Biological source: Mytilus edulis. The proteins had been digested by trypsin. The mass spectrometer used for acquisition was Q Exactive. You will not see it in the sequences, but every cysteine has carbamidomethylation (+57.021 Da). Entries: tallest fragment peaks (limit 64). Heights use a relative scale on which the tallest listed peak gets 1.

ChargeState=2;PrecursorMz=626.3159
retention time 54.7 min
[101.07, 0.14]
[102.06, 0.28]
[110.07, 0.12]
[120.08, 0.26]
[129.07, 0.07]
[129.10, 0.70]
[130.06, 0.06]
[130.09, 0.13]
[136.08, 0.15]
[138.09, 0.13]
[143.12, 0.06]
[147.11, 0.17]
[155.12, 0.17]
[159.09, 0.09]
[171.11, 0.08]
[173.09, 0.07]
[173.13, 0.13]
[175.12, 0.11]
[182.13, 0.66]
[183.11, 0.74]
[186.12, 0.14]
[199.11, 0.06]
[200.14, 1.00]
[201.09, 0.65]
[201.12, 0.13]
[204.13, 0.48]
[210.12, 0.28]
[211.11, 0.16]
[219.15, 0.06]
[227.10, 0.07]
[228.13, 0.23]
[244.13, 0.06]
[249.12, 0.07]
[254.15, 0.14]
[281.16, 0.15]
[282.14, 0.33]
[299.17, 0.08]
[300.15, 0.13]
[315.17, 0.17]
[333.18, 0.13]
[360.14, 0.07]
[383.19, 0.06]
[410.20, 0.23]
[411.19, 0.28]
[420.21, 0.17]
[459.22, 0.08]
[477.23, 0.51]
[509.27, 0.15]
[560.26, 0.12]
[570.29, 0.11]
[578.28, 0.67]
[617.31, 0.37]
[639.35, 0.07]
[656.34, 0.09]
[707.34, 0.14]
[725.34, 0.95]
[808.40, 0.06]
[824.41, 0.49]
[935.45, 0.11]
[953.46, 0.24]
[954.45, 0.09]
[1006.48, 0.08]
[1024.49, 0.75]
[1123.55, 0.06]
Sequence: QVAEVFTGSEGK (firm, 99%)
Monoisotopic mass: 1250.6143 Da | Bond coverage: 10 of 11 | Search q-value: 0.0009 | Precursor neutral mass: 1250.617 Da | Termini: one end was not made by the enzyme | Residues the ladder does not order: Q1-V2
Peak annotations:
m/z 147.11: y1+
m/z 204.13: y2+
m/z 333.18: y3+
m/z 420.21: y4+
m/z 477.23: y5+
m/z 578.28: y6+
m/z 725.34: y7+
m/z 824.41: y8+
m/z 953.46: y9+
m/z 1024.49: y10+
m/z 228.13: b2+
m/z 299.17: b3+
m/z 129.10: y1-H2O+
m/z 130.09: y1-NH3+
m/z 186.12: y2-H2O+
m/z 315.17: y3-H2O+
m/z 459.22: y5-H2O+
m/z 560.26: y6-H2O+
m/z 707.34: y7-H2O+
m/z 935.45: y9-H2O+
m/z 1006.48: y10-H2O+
m/z 210.12: b2-H2O+
m/z 211.11: b2-NH3+
m/z 281.16: b3-H2O+
m/z 282.14: b3-NH3+
m/z 410.20: b4-H2O+
m/z 411.19: b4-NH3+
m/z 509.27: b5-H2O+
m/z 656.34: b6-H2O+
m/z 101.07: a1+
m/z 200.14: a2+
m/z 617.31: parent-H2O++
m/z 143.12: int. VA-CO
m/z 171.11: int. VA
m/z 173.09: int. AE-CO
m/z 201.09: int. AE
m/z 249.12: int. FT
m/z 300.15: int. VAE
m/z 102.06: immonium E
m/z 120.08: immonium F